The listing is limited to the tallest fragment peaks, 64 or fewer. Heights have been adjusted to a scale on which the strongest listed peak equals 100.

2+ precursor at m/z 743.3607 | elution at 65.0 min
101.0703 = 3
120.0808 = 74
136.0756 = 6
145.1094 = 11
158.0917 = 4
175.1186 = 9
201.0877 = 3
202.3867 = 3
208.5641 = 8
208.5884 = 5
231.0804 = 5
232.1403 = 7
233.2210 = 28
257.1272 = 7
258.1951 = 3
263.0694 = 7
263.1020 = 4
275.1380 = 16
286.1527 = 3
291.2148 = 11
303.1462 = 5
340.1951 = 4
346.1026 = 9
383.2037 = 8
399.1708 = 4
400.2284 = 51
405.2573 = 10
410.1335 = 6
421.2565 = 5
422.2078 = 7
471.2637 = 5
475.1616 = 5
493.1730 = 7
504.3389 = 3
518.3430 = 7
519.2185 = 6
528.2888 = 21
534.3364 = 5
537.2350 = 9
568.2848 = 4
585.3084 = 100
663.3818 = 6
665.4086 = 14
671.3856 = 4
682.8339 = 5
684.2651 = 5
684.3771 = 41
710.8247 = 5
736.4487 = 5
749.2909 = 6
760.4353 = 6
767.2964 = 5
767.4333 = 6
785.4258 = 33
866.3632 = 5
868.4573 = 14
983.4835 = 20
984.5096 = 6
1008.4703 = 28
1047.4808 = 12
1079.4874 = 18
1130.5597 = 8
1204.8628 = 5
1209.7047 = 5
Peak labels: 175.1186 y1, 232.1403 y2, 400.2284 y4, 471.2637 y5, 528.2888 y6, 585.3084 y7, 684.3771 y8, 785.4258 y9, 1047.4808 y11, 158.0917 y1-NH3, 286.1527 y3-NH3, 383.2037 y4-NH3, 568.2848 y7-NH3, 868.4573 y10-CH4SO, 983.4835 y11-CH4SO, 1130.5597 y12-CH4SO, 263.0694 internal-DM(ox), 263.1020 internal-FD, 120.0808 immonium F, 145.1094 cleaved tag
Matches:
1. (itraq4)-FFDM(ox)TVGGAPAGR (good, 90%)
Theoretical neutral mass: 1484.7204 Da; Precursor mass error: -9.1 ppm; Order taken from the database: F1-F2, D3-M4, P10-A11

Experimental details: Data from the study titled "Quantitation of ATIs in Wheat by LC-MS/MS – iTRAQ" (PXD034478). The study covers Triticum aestivum and Triticum turgidum subsp. durum. Flour extracted with 50% 1-propanol/Tris/DTT (total extractable protein), acetone precipitation, trypsin digestion, iTRAQ 4-plex labelling, high-pH RP fractionation into 12 fractions, nanoLC on PepMap C18 with Q Exactive HF DDA. Conditions of this sample: material: wholemeal flour (grain); extract: total extractable protein (50% 1-propanol, Tris-HCl, DTT), tryptic peptides; itraq mix: control cultivar (114, 116) and ATI-silenced line (115, 117). The sample was digested using trypsin. Instrument of acquisition: Q Exactive HF.